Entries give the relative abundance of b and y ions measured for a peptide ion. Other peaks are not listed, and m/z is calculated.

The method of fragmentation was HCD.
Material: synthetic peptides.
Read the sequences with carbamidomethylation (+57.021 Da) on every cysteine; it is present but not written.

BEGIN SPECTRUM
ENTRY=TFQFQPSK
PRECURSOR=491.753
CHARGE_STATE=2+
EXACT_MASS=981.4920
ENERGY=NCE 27
147.113/6 "y1+"
230.132/1 "y4++"
234.145/4 "y2+"
249.123/38 "b2+"
303.666/1 "y5++"
331.198/65 "y3+"
367.695/6 "y6++"
377.182/12 "b3+"
441.229/14 "y7++"
459.256/7 "y4+"
524.250/3 "b4+"
606.325/48 "y5+"
652.309/2 "b5+"
734.383/100 "y6+"
749.362/1 "b6+"
836.394/1 "b7+"
881.452/7 "y7+"
END SPECTRUM

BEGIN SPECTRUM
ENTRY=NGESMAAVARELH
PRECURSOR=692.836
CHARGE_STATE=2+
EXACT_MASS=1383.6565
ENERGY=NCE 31
156.077/100 "y1+"
172.072/28 "b2+"
269.161/17 "y2+"
301.114/46 "b3+"
388.146/20 "b4+"
398.203/3 "y3+"
433.746/3 "y8++"
499.266/6 "y9++"
519.187/4 "b5+"
542.782/20 "y10++"
554.305/12 "y4+"
558.759/5 "b11++"
590.224/6 "b6+"
607.303/11 "y11++"
625.342/47 "y5+"
635.814/18 "y12++"
661.261/5 "b7+"
724.410/39 "y6+"
760.329/3 "b8+"
795.447/69 "y7+"
866.484/81 "y8+"
987.468/3 "b10+"
997.525/32 "y9+"
1084.557/63 "y10+"
1116.510/17 "b11+"
1213.599/8 "y11+"
1229.594/44 "b12+"
END SPECTRUM

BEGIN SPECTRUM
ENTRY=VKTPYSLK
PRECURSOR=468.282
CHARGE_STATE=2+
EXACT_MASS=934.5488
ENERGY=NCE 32
147.113/15 "y1+"
228.171/33 "b2+"
260.197/7 "y2+"
304.176/3 "y5++"
329.218/14 "b3+"
347.229/20 "y3+"
418.747/12 "y7++"
510.292/11 "y4+"
589.334/3 "b5+"
607.345/68 "y5+"
708.393/100 "y6+"
836.488/15 "y7+"
END SPECTRUM

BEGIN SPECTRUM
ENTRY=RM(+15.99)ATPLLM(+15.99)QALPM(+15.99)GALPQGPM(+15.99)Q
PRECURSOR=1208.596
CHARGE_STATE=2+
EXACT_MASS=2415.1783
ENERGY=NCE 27
147.076/1 "y1+"
294.112/2 "y2+"
375.181/1 "b3+"
391.165/13 "y3+"
448.186/21 "y4+"
476.229/10 "b4+"
673.297/100 "y6+"
686.365/3 "b6+"
786.381/12 "y7+"
799.449/5 "b7+"
857.419/2 "y8+"
872.451/1 "b16++"
914.440/2 "y9+"
946.485/3 "b8+"
1013.518/2 "b19++"
1074.543/3 "b9+"
1135.562/2 "b21++"
1145.581/4 "b10+"
1158.528/36 "y11+"
1258.665/40 "b11+"
1271.612/3 "y12+"
1502.753/3 "b13+"
1630.811/4 "b15+"
1743.895/42 "b16+"
1840.948/2 "b17+"
1969.007/6 "b18+"
END SPECTRUM

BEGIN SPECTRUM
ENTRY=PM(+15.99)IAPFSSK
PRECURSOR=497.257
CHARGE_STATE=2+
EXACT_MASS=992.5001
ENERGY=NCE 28
147.113/27 "y1+"
234.145/20 "y2+"
245.095/100 "b2+"
321.177/15 "y3+"
358.180/30 "b3+"
429.217/32 "b4+"
448.731/12 "y8++"
468.245/5 "y4+"
526.269/4 "b5+"
565.298/69 "y5+"
636.335/61 "y6+"
673.338/9 "b6+"
749.419/95 "y7+"
760.370/8 "b7+"
847.402/5 "b8+"
896.455/31 "y8+"
END SPECTRUM

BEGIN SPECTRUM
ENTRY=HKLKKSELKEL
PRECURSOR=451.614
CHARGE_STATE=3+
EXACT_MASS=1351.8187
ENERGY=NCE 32
132.102/77 "y1+"
254.174/22 "b4++"
266.161/78 "b2+"
318.221/100 "b5++"
361.737/11 "b6++"
379.245/31 "b3+"
389.239/35 "y3+"
423.750/17 "y7++"
426.259/11 "b7++"
482.801/45 "b8++"
502.324/23 "y4+"
507.340/27 "b4+"
544.340/25 "y9++"
546.848/71 "b9++"
608.387/45 "y10++"
611.369/76 "b10++"
631.366/12 "y5+"
718.398/58 "y6+"
846.493/11 "y7+"
964.594/21 "b8+"
974.588/22 "y8+"
END SPECTRUM

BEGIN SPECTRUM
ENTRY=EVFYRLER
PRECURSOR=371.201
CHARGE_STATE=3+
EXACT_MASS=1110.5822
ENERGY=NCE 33
175.119/33 "y1+"
229.118/1 "b2+"
287.177/17 "y4++"
304.162/6 "y2+"
368.709/94 "y5++"
417.246/20 "y3+"
442.243/100 "y6++"
491.777/6 "y7++"
573.347/1 "y4+"
END SPECTRUM

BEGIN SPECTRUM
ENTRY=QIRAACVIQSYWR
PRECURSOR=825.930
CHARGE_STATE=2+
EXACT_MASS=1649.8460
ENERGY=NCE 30
175.119/100 "y1+"
242.150/11 "b2+"
361.198/10 "y2+"
398.251/18 "b3+"
524.262/10 "y3+"
611.294/15 "y4+"
739.352/33 "y5+"
799.424/18 "b7+"
852.436/37 "y6+"
912.508/51 "b8+"
951.505/13 "y7+"
1040.567/32 "b9+"
1111.535/36 "y8+"
1127.599/10 "b10+"
1182.572/29 "y9+"
1253.609/48 "y10+"
1290.662/16 "b11+"
1476.742/14 "b12+"
END SPECTRUM

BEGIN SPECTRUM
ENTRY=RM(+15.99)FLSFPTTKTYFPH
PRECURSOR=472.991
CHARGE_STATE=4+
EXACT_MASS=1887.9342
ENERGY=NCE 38
152.576/2 "b2++"
156.077/91 "y1+"
226.110/3 "b3++"
253.130/100 "y2+"
304.144/35 "b2+"
326.168/8 "b5++"
364.522/8 "y9+++"
396.706/6 "y6++"
400.198/13 "y3+"
409.218/1 "b10+++"
447.229/4 "y7++"
451.212/66 "b3+"
497.753/11 "y8++"
546.278/20 "b13+++"
546.280/20 "y9++"
563.261/8 "y4+"
564.296/14 "b4+"
613.324/3 "b10++"
651.328/35 "b5+"
664.309/13 "y5+"
745.379/1 "b12++"
792.404/7 "y6+"
793.406/4 "y13++"
798.397/3 "b6+"
893.452/8 "y7+"
994.499/4 "y8+"
1091.552/2 "y9+"
END SPECTRUM

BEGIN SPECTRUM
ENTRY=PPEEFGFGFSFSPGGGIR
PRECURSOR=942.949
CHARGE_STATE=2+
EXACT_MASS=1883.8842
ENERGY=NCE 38
175.119/91 "y1+"
195.113/24 "b2+"
324.155/50 "b3+"
453.198/63 "b4+"
556.320/81 "y6+"
600.266/30 "b5+"
643.352/52 "y7+"
657.288/16 "b6+"
790.421/25 "y8+"
877.453/57 "y9+"
1024.521/29 "y10+"
1081.542/100 "y11+"
1228.611/51 "y12+"
1285.632/91 "y13+"
1561.743/18 "y15+"
END SPECTRUM

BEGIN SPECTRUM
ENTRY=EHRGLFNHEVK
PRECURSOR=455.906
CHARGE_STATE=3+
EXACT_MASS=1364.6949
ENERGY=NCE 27
147.113/54 "y1+"
212.109/1 "b3++"
240.619/2 "b4++"
246.181/69 "y2+"
256.645/19 "y4++"
267.109/18 "b2+"
297.161/10 "b5++"
313.666/11 "y5++"
370.696/11 "b6++"
375.224/11 "y3+"
387.201/14 "y6++"
423.210/3 "b3+"
427.717/14 "b7++"
443.743/1 "y7++"
472.253/2 "y8++"
480.231/7 "b4+"
496.246/50 "b8++"
512.283/27 "y4+"
550.304/20 "y9++"
560.768/100 "b9++"
593.315/15 "b5+"
610.302/37 "b10++"
618.833/14 "y10++"
626.326/27 "y5+"
740.384/6 "b6+"
773.394/10 "y6+"
854.427/15 "b7+"
943.500/1 "y8+"
991.486/1 "b8+"
END SPECTRUM

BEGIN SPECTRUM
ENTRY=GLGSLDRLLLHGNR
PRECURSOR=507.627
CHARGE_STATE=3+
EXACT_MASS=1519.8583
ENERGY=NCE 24
171.113/9 "b2+"
175.119/1 "y1+"
228.134/2 "b3+"
242.125/7 "y4++"
298.667/4 "y5++"
346.183/7 "y3+"
355.209/1 "y6++"
406.735/1 "b8++"
463.277/2 "b9++"
483.242/10 "y4+"
489.801/4 "y8++"
519.819/2 "b10++"
543.277/1 "b6+"
547.315/4 "y9++"
588.348/4 "b11++"
596.326/6 "y5+"
603.857/8 "y10++"
647.373/8 "y11++"
675.884/100 "y12++"
699.378/1 "b7+"
709.410/1 "y6+"
812.462/3 "b8+"
925.547/5 "b9+"
1038.631/5 "b10+"
END SPECTRUM